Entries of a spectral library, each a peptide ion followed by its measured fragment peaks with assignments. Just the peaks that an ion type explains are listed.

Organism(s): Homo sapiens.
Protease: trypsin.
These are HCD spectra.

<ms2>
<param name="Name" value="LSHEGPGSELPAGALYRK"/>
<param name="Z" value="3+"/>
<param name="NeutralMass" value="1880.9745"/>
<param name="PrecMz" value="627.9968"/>
<ms2>
  <p mz="102.055" intensity="15" label="immonium E"/>
  <p mz="110.072" intensity="13" label="immonium H"/>
  <p mz="129.102" intensity="82" label="y1-H2O"/>
  <p mz="130.086" intensity="14" label="y1-NH3"/>
  <p mz="136.076" intensity="17" label="immonium Y"/>
  <p mz="147.113" intensity="20" label="y1"/>
  <p mz="338.178" intensity="9" label="b3"/>
  <p mz="438.258" intensity="87" label="y8²⁺"/>
  <p mz="438.689" intensity="9" label="b9-H2O²⁺"/>
  <p mz="447.697" intensity="11" label="b9²⁺"/>
  <p mz="467.220" intensity="10" label="b4"/>
  <p mz="524.240" intensity="8" label="b5"/>
  <p mz="678.310" intensity="8" label="b7"/>
  <p mz="707.419" intensity="39" label="y6"/>
  <p mz="778.457" intensity="38" label="y7"/>
  <p mz="875.508" intensity="100" label="y8"/>
  <p mz="894.393" intensity="49" label="b9"/>
  <p mz="1007.480" intensity="25" label="b10"/>
</ms2>
</ms2>
ID confidence: 0.99

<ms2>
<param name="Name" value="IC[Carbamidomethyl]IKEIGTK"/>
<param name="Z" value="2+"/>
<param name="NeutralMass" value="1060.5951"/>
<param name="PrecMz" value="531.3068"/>
<ms2>
  <p mz="102.056" intensity="8" label="immonium E"/>
  <p mz="129.102" intensity="91" label="y1-H2O"/>
  <p mz="130.086" intensity="28" label="y1-NH3"/>
  <p mz="133.043" intensity="6" label="immonium C(cam)"/>
  <p mz="147.113" intensity="45" label="y1"/>
  <p mz="201.124" intensity="13" label="y4-NH3²⁺"/>
  <p mz="215.140" intensity="8" label="internal EI-CO"/>
  <p mz="230.152" intensity="7" label="y2-H2O"/>
  <p mz="242.186" intensity="5" label="internal IK"/>
  <p mz="243.135" intensity="8" label="internal EI"/>
  <p mz="246.127" intensity="30" label="a2"/>
  <p mz="248.162" intensity="9" label="y2"/>
  <p mz="274.122" intensity="62" label="b2"/>
  <p mz="305.182" intensity="18" label="y3"/>
  <p mz="387.208" intensity="8" label="b3"/>
  <p mz="418.267" intensity="25" label="y4"/>
  <p mz="465.756" intensity="14" label="y8-H2O²⁺"/>
  <p mz="474.762" intensity="100" label="y8²⁺"/>
  <p mz="522.303" intensity="6" label="precursor-H2O²⁺"/>
  <p mz="522.796" intensity="5" label="precursor-NH3²⁺"/>
  <p mz="529.296" intensity="13" label="y5-H2O"/>
  <p mz="547.308" intensity="22" label="y5"/>
  <p mz="644.338" intensity="14" label="b5"/>
  <p mz="657.389" intensity="4" label="y6-H2O"/>
  <p mz="675.404" intensity="51" label="y6"/>
  <p mz="770.476" intensity="5" label="y7-H2O"/>
  <p mz="788.488" intensity="71" label="y7"/>
  <p mz="948.516" intensity="39" label="y8"/>
</ms2>
</ms2>
ID confidence: 0.99

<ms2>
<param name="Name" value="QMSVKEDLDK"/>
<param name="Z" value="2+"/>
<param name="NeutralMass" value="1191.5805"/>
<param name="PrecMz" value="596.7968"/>
<ms2>
  <p mz="101.071" intensity="7" label="a1"/>
  <p mz="129.102" intensity="59" label="y1-H2O"/>
  <p mz="130.086" intensity="23" label="y1-NH3"/>
  <p mz="147.113" intensity="41" label="y1"/>
  <p mz="201.124" intensity="9" label="internal DL-CO"/>
  <p mz="229.118" intensity="9" label="internal DL"/>
  <p mz="232.112" intensity="14" label="a2"/>
  <p mz="242.096" intensity="9" label="b2-H2O"/>
  <p mz="244.129" intensity="5" label="y2-H2O"/>
  <p mz="260.107" intensity="10" label="b2"/>
  <p mz="262.140" intensity="20" label="y2"/>
  <p mz="329.128" intensity="5" label="b3-H2O"/>
  <p mz="330.111" intensity="7" label="b3-NH3"/>
  <p mz="373.172" intensity="6" label="internal KED"/>
  <p mz="375.224" intensity="19" label="y3"/>
  <p mz="467.250" intensity="12" label="y8²⁺"/>
  <p mz="486.255" intensity="7" label="internal KEDL"/>
  <p mz="490.252" intensity="10" label="y4"/>
  <p mz="514.742" intensity="8" label="b9-H2O²⁺"/>
  <p mz="532.771" intensity="10" label="y9²⁺"/>
  <p mz="587.794" intensity="67" label="precursor-H2O²⁺"/>
  <p mz="588.288" intensity="100" label="precursor-NH3²⁺"/>
  <p mz="601.281" intensity="10" label="y5-H2O"/>
  <p mz="619.291" intensity="17" label="y5"/>
  <p mz="747.391" intensity="30" label="y6"/>
  <p mz="800.357" intensity="7" label="b7-H2O"/>
  <p mz="801.345" intensity="12" label="b7-NH3"/>
  <p mz="846.448" intensity="7" label="y7"/>
  <p mz="913.436" intensity="6" label="b8-H2O"/>
  <p mz="915.481" intensity="5" label="y8-H2O"/>
  <p mz="933.488" intensity="46" label="y8"/>
  <p mz="1028.467" intensity="6" label="b9-H2O"/>
  <p mz="1029.451" intensity="9" label="b9-NH3"/>
  <p mz="1064.519" intensity="5" label="y9"/>
</ms2>
</ms2>
ID confidence: 0.99

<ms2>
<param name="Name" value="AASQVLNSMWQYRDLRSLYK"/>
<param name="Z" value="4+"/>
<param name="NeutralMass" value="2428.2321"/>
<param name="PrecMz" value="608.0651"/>
<ms2>
  <p mz="101.071" intensity="13" label="immonium Q"/>
  <p mz="115.087" intensity="71" label="a2"/>
  <p mz="129.102" intensity="16" label="y1-H2O"/>
  <p mz="130.086" intensity="16" label="y1-NH3"/>
  <p mz="136.075" intensity="8" label="immonium Y"/>
  <p mz="143.081" intensity="63" label="b2"/>
  <p mz="147.113" intensity="17" label="y1"/>
  <p mz="159.076" intensity="6" label="internal AS"/>
  <p mz="159.091" intensity="7" label="immonium W"/>
  <p mz="185.165" intensity="36" label="internal VL-CO"/>
  <p mz="198.087" intensity="12" label="internal SQ-H2O"/>
  <p mz="200.139" intensity="10" label="internal QV-CO"/>
  <p mz="213.159" intensity="12" label="internal VL"/>
  <p mz="216.098" intensity="97" label="internal SQ"/>
  <p mz="228.134" intensity="19" label="internal QV"/>
  <p mz="230.113" intensity="9" label="b3"/>
  <p mz="297.156" intensity="8" label="internal SQV-H2O"/>
  <p mz="315.166" intensity="28" label="internal SQV"/>
  <p mz="340.161" intensity="10" label="b4-H2O"/>
  <p mz="358.171" intensity="8" label="b4"/>
  <p mz="390.242" intensity="76" label="y6²⁺"/>
  <p mz="457.239" intensity="7" label="b5"/>
  <p mz="582.631" intensity="6" label="y13³⁺"/>
  <p mz="582.964" intensity="10" label="y13³⁺ M+1"/>
  <p mz="620.646" intensity="16" label="y14³⁺"/>
  <p mz="658.340" intensity="18" label="y15³⁺"/>
  <p mz="671.366" intensity="7" label="y10²⁺"/>
  <p mz="691.362" intensity="10" label="y16³⁺"/>
  <p mz="764.405" intensity="35" label="y11²⁺"/>
  <p mz="779.475" intensity="17" label="y6"/>
  <p mz="829.925" intensity="28" label="y12²⁺"/>
  <p mz="864.932" intensity="7" label="y13-NH3²⁺"/>
  <p mz="873.442" intensity="56" label="y13²⁺"/>
  <p mz="921.458" intensity="9" label="y14-H2O²⁺"/>
  <p mz="921.954" intensity="22" label="y14-NH3²⁺"/>
  <p mz="930.463" intensity="100" label="y14²⁺"/>
  <p mz="978.494" intensity="12" label="y15-NH3²⁺"/>
  <p mz="987.005" intensity="62" label="y15²⁺"/>
  <p mz="1036.541" intensity="37" label="y16²⁺"/>
</ms2>
</ms2>
ID confidence: 0.99

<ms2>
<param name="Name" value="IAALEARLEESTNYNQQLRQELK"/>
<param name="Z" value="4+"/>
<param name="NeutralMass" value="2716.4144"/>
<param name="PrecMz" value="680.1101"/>
<ms2>
  <p mz="101.071" intensity="4" label="immonium Q"/>
  <p mz="102.055" intensity="4" label="immonium E"/>
  <p mz="129.102" intensity="25" label="y1-H2O"/>
  <p mz="130.086" intensity="13" label="y1-NH3"/>
  <p mz="136.076" intensity="17" label="immonium Y"/>
  <p mz="147.113" intensity="24" label="y1"/>
  <p mz="157.133" intensity="67" label="a2"/>
  <p mz="185.128" intensity="67" label="b2"/>
  <p mz="256.165" intensity="20" label="b3"/>
  <p mz="260.197" intensity="22" label="y2"/>
  <p mz="660.356" intensity="6" label="y10²⁺"/>
  <p mz="673.400" intensity="6" label="y5"/>
  <p mz="740.716" intensity="19" label="y18³⁺"/>
  <p mz="783.731" intensity="24" label="y19³⁺"/>
  <p mz="786.488" intensity="5" label="y6"/>
  <p mz="811.419" intensity="6" label="y13²⁺"/>
  <p mz="821.426" intensity="26" label="y20³⁺"/>
  <p mz="845.104" intensity="100" label="y21³⁺"/>
  <p mz="868.783" intensity="74" label="y22³⁺"/>
  <p mz="875.937" intensity="3" label="y14²⁺"/>
  <p mz="914.539" intensity="7" label="y7"/>
  <p mz="1156.644" intensity="5" label="y9"/>
</ms2>
</ms2>
ID confidence: 0.99